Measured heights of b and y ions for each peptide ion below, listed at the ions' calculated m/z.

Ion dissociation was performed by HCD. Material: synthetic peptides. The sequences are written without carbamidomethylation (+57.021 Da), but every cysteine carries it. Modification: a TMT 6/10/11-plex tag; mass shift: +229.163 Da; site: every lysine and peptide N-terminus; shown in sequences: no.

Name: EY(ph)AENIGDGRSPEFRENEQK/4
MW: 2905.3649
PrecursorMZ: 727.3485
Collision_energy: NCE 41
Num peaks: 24
359.213 24 b1
376.276 20 y1
504.334 12 y2
516.785 3 y6++
569.299 49 y12+++
590.320 29 y7++
602.242 12 b2
607.641 7 y13+++
633.377 5 y3
664.343 100 y15+++
673.280 17 b3
702.357 6 y16+++
703.367 22 y9++
745.371 3 y17+++
746.883 12 y10++
802.322 19 b4
853.445 4 y12++
864.377 3 b13++
876.462 5 y5
916.365 18 b5
939.469 2 y14++
1029.449 4 b6
1086.471 3 b7
1201.498 9 b8

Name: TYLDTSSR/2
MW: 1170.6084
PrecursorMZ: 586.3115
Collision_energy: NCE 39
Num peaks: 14
175.119 50 y1
262.151 7 y2
331.218 26 b1
349.183 6 y3
450.231 100 y4
494.281 17 b2
565.258 4 y5
607.365 11 b3
678.342 4 y6
722.392 40 b4
823.440 6 b5
841.405 7 y7
910.472 4 b6
997.504 4 b7

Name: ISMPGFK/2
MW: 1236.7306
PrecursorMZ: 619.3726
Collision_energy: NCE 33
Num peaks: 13
339.213 3 y4++
343.254 43 b1
376.276 19 y1
430.286 42 b2
448.249 1 y6++
561.327 49 b3
580.366 7 y3
658.380 2 b4
677.418 100 y4
715.401 3 b5
808.459 11 y5
862.469 4 b6
895.491 32 y6

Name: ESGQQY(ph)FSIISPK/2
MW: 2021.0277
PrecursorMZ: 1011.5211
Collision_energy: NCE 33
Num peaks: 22
359.213 22 b1
376.276 58 y1
446.245 12 b2
473.328 100 y2
503.266 7 b3
560.361 69 y3
631.325 16 b4
632.333 2 y8++
673.445 25 y4
759.383 12 b5
760.392 2 y10++
786.529 7 y5
873.561 10 y6
1020.629 7 y7
1149.482 7 b7
1236.514 5 b8
1263.659 3 y8
1349.598 8 b9
1462.682 16 b10
1549.714 5 b11
1576.797 2 y11
1663.829 3 y12

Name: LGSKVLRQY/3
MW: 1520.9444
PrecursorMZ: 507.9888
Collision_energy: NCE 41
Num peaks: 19
182.081 12 y1
310.140 4 y2
343.254 17 b1
400.276 9 b2
422.786 100 b4++
466.241 8 y3
472.321 87 b5++
487.308 8 b3
518.329 2 y6++
528.863 51 b6++
561.845 4 y7++
579.325 7 y4
590.356 24 y8++
606.913 8 b7++
678.393 7 y5
844.566 2 b4
943.634 2 b5
1056.718 2 b6
1179.705 4 y8